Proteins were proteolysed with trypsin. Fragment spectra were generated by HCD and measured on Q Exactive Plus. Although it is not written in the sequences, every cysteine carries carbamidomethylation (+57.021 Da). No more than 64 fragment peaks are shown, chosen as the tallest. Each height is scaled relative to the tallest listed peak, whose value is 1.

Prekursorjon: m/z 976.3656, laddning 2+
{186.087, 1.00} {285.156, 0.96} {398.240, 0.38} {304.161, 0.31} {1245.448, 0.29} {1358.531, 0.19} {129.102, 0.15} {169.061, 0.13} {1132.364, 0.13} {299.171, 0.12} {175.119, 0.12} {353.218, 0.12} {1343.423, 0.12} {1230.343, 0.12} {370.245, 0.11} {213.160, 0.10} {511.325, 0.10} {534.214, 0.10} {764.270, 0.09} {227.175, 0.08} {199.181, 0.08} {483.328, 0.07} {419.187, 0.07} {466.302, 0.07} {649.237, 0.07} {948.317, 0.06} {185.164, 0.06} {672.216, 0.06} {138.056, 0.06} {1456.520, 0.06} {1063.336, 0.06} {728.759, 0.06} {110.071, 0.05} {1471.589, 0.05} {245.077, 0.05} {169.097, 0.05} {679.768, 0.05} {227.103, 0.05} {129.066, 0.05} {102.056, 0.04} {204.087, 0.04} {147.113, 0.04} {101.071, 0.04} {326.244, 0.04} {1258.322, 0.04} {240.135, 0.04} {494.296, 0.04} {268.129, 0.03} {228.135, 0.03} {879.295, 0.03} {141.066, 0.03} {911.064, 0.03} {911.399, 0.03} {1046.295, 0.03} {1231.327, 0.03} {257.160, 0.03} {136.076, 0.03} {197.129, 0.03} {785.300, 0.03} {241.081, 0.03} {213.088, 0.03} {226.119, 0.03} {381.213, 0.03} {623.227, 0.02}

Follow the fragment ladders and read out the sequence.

The neutral mass is 1950.717 Da for the 2+ precursor at m/z 976.3656.

y ladder as read from the C-terminus, with water plus a proton (19.018) as the base:
y1 175.119: +156.101 = R
y2 304.161: +129.042 = E
y3 419.187: +115.026 = D
y4 534.214: +115.027 = D
y5 649.237: +115.023 = D
y6 764.270: +115.033 = D
y7 879.295: +115.025 = D
y8 1046.295: +167.000 = S(+79.97)
What is left from the last y ion to MH+: 905.43 = unidentified residues

The b ladder begins at 1.007 (a proton) and is read from the N-terminus:
b2 186.087: +185.080 = a gap that could be A + N, or G + Q
b3 285.156: +99.069 = V
b4 398.240: +113.084 = L/I
b5 511.325: +113.085 = L/I

From b 511.325, y 1046.295 and the neutral mass: 395.11 = unidentified residues

Together the steps give (185.080 Da)VLL(395.11 Da)S(+79.97)DDDDDER, with each open stretch written as its mass. Read L as L or I.

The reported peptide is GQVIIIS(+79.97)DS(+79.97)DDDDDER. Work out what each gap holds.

The gap of 185.080 is GQ, calculated 185.080.
The gap of 395.11 is IS(+79.97)D, calculated 395.109.
Its calculated mass is 1950.713 Da, and the precursor gives 1950.717.

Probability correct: 99%
Matched peaks: 101.07 = imm Q, 102.06 = imm E, 169.06 = b2-NH3, 175.12 = y1, 185.16 = internal-VI-CO, 186.09 = b2, 199.18 = internal-II-CO, 213.16 = internal-VI, 227.18 = internal-II, 228.14 = internal-QV, 245.08 = internal-DE, 257.16 = a3, 268.13 = b3-NH3, 285.16 = b3, 304.16 = y2, 326.24 = internal-VII, 370.25 = a4, 381.21 = b4-NH3, 398.24 = b4, 419.19 = y3, 483.33 = a5, 494.30 = b5-NH3, 511.33 = b5, 534.21 = y4, 649.24 = y5, 672.22 = y11-H3PO4^2, 728.76 = y12-H3PO4^2, 764.27 = y6, 785.30 = y13-H3PO4^2, 879.30 = y7, 948.32 = y8-H3PO4, 1046.30 = y8, 1063.34 = y9-H3PO4, 1230.34 = y10-H3PO4, 1343.42 = y11-H3PO4, 1456.52 = y12-H3PO4